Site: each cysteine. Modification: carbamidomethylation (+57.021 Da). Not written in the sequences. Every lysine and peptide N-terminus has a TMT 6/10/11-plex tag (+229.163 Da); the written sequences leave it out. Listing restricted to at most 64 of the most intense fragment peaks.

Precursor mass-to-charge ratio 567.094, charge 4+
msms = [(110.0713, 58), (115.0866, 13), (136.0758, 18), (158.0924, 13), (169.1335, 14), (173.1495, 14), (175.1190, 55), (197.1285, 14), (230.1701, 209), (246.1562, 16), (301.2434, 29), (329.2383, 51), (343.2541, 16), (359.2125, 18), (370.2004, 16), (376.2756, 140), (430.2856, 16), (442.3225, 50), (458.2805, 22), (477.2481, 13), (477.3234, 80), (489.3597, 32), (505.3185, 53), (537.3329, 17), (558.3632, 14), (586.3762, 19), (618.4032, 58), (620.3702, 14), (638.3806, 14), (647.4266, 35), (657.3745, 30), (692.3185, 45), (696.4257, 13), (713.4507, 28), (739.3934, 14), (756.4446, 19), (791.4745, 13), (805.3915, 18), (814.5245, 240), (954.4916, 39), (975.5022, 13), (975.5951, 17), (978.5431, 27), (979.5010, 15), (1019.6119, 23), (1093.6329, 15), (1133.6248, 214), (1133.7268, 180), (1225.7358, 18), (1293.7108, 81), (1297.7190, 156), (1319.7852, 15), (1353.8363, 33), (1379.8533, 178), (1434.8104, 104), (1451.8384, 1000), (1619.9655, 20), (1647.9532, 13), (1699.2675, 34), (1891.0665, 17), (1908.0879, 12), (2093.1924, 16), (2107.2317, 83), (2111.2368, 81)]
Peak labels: 376.2756 y1; 505.3185 y2; 618.4032 y3; 814.5245 y5; 359.2125 b1; 458.2805 b2; 713.4507 b4; 1451.8384 b8; 1647.9532 b10; 696.4257 b4-NH3; 1319.7852 b7-NH3; 1434.8104 b8-NH3; 430.2856 a2; 1619.9655 a10; 169.1335 int. PV-CO; 197.1285 int. PV; 739.3934 int. HEKD; 110.0713 imm(H); 230.1701 whole tag
Top hit: EVVRHEKDPVLEK, 0.99
Theoretical neutral mass: 2264.3461 Da | Matched intensity: 52% | Bonds covered: 7 of 12 | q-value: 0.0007 | Protein: Envoplakin (EVPL, Q92817) | Position in protein: 1316-1328 | Species: Homo sapiens | Neutral mass: 2264.347 Da

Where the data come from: Taxonomy: Homo sapiens. Recorded for this sample: material: esophageal biopsy; multiplexed: Barrett's esophagus, paired adjacent normal and non-Barrett's control biopsies. Digest: trypsin. The mass spectrometer used for acquisition was Q Exactive HF-X. Note that fragments of known charge are reported as if singly charged.